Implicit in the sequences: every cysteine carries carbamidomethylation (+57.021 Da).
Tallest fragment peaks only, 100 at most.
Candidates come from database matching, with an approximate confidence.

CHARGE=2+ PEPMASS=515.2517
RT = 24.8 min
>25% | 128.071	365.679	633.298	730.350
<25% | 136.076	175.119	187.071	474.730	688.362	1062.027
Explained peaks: {"175.119": "y1", "187.071": "b2", "365.679": "y6(2+)", "633.298": "y5", "730.350": "y6"}
Possible identities:
1. EGIPSDQQR (secure)
Precursor error: +0.2 ppm; Intensity explained: 66%; Backbone bonds with an ion: 4 of 8; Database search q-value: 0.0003

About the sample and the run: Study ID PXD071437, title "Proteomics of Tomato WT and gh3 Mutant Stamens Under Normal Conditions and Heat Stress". The sample was prepared from Solanum lycopersicum. The sample: strain: Micro-Tom; material: stamens from 10 mm floral buds. Proteins were cut into peptides with trypsin. The spectra were recorded on Q Exactive.